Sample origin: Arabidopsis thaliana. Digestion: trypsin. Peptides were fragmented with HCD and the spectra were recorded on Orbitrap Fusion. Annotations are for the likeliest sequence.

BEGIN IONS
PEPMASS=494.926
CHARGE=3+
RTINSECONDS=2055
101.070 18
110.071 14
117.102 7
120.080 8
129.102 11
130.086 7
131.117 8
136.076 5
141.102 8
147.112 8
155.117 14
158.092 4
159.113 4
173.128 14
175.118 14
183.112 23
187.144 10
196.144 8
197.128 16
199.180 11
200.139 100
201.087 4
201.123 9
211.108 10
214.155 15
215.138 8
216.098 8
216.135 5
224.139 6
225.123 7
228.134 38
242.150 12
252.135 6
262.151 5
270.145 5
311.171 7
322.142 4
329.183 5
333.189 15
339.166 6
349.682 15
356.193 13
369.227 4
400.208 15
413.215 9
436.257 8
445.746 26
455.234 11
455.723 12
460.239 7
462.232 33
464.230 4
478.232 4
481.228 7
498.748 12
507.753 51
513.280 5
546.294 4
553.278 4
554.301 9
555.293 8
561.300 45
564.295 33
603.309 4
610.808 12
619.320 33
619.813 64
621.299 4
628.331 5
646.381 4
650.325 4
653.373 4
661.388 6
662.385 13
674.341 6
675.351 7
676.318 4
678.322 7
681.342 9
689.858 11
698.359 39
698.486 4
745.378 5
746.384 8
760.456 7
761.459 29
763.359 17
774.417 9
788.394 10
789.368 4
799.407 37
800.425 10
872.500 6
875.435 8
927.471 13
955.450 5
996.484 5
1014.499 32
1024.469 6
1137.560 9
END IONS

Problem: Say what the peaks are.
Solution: 101.070 (immonium Q); 110.071 (immonium H); 158.092 (y_1-NH3); 173.128 (int(LS-CO)); 175.118 (y_1); 183.112 (int(LS-H2O)); 200.139 (a_2); 201.087 (int(EA)); 201.123 (int(LS)); 211.108 (b_2-NH3); 214.155 (int(LQ-CO)); 216.098 (int(SQ)); 228.134 (b_2); 242.150 (int(LQ)); 262.151 (y_2); 311.171 (int(QLS-H2O)); 329.183 (int(QLS)); 333.189 (y_3); 339.166 (b_3-NH3); 349.682 (y_6^2); 356.193 (b_3); 400.208 (y_7^2); 455.234 (y_8-H2O^2); 455.723 (y_8-NH3^2); 462.232 (y_4); 498.748 (y_9-H2O^2); 507.753 (y_9^2); 555.293 (y_10-H2O^2); 561.300 (y_5); 564.295 (y_10^2); 619.320 (y_11-H2O^2); 619.813 (y_11-NH3^2); 698.359 (y_6); 799.407 (y_7); 927.471 (y_8); 996.484 (y_9-H2O); 1014.499 (y_9)

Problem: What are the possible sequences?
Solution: {"NLQLSQTHVEASR": 0.99}

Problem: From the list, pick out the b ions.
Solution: b2 and b3.